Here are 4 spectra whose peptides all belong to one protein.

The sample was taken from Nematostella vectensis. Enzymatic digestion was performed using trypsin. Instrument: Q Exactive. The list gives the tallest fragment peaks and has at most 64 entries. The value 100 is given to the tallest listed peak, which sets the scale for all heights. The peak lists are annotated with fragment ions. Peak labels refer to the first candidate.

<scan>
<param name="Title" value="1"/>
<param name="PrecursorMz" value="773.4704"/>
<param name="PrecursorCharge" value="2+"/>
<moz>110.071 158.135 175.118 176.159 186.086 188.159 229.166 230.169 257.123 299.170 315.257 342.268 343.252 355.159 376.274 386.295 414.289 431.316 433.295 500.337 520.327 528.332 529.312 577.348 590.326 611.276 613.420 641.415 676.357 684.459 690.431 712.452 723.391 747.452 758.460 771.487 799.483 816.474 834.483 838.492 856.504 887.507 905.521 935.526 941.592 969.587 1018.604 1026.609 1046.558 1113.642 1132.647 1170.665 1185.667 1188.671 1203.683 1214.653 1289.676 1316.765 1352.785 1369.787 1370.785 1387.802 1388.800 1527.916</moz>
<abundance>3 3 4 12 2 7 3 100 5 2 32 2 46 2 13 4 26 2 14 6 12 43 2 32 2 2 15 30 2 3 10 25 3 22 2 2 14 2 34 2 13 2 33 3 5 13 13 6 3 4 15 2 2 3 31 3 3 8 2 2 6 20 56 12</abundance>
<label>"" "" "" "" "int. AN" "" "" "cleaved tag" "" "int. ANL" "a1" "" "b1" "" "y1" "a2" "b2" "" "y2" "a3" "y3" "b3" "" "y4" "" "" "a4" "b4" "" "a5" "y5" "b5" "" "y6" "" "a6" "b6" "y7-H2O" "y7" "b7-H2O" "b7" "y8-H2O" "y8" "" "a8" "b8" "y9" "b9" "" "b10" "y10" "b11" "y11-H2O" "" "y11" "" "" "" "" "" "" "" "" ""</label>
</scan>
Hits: {"[TMT6plex]-IANLASGLGSGK[TMT6plex]": "99%"}

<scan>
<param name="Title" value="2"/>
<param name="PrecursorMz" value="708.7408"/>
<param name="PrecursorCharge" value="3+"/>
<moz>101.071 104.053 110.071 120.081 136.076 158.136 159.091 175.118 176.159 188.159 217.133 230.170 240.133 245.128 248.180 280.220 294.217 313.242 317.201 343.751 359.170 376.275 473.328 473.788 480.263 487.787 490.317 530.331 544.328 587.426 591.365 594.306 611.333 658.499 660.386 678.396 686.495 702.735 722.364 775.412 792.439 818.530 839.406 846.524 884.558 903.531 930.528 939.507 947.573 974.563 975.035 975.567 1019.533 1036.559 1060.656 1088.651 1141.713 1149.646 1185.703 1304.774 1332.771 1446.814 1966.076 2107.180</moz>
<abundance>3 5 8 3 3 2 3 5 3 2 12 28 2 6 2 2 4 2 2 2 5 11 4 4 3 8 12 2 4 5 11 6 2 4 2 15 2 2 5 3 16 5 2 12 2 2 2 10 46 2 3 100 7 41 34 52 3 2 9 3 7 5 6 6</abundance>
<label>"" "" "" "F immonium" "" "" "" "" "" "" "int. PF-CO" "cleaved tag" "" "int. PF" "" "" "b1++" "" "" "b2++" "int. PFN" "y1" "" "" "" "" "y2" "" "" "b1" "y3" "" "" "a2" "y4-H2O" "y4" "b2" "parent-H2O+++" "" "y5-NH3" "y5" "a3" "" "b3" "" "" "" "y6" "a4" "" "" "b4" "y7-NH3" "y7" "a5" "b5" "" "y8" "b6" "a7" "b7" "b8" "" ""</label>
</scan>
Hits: {"[TMT6plex]-K[TMT6plex]VC[Carbamidomethyl]EIPFNSTNK[TMT6plex]": "99%"}

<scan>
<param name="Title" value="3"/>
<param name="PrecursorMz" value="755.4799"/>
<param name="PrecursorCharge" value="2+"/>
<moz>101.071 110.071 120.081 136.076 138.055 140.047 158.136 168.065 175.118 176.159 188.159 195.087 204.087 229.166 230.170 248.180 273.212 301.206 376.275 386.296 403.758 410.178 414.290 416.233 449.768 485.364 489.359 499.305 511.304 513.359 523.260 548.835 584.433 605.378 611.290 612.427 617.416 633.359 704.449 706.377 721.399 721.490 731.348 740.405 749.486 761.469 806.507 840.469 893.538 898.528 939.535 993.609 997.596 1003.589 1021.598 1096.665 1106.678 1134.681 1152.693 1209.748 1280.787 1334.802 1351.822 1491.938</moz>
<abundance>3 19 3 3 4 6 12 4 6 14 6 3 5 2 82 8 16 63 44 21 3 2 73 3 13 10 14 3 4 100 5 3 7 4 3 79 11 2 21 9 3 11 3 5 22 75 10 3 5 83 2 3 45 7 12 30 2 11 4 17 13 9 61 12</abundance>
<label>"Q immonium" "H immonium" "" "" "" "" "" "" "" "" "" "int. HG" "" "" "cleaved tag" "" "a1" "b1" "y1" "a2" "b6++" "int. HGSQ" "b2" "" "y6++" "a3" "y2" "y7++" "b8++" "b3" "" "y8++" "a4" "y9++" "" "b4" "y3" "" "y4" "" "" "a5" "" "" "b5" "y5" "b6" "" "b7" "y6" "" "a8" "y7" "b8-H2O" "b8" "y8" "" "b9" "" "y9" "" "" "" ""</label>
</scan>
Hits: {"[TMT6plex]-AIVVHGSQLK[TMT6plex]": "99%"}

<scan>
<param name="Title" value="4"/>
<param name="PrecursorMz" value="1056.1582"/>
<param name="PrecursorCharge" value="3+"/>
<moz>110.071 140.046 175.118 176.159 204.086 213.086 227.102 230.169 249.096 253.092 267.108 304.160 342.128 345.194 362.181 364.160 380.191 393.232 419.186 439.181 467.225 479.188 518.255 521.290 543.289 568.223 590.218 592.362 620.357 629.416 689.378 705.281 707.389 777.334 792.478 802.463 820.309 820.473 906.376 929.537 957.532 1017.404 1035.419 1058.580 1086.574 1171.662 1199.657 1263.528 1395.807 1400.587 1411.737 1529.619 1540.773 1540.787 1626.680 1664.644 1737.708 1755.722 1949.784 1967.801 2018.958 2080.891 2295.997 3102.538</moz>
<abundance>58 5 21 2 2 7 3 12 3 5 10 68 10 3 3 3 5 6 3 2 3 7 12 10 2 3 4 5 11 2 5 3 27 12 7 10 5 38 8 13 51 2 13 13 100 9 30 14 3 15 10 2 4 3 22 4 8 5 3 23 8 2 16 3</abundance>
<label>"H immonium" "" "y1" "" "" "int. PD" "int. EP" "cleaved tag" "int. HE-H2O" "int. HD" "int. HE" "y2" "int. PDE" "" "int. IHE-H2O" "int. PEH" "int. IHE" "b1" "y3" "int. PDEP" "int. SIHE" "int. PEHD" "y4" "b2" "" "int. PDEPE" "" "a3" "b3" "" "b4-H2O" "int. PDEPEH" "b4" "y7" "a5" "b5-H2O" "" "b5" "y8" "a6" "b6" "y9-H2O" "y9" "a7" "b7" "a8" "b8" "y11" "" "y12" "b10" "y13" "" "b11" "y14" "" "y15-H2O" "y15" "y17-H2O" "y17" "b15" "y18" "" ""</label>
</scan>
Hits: {"[TMT6plex]-YQVSIHEIPDEPEHDIEEGSDVDER": "99%"}

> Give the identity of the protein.
Sodium/potassium-transporting ATPase subunit alpha (NEMVEDRAFT_v1g186331, A7S6M1).

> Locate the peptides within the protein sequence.
IANLASGLGSGK (298-309), KVCEIPFNSTNK (504-515), YQVSIHEIPDEPEHDIEEGSDVDER (516-540), AIVVHGSQLK (706-715).

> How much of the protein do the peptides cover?
A total of 59 of 1067 residues (6%).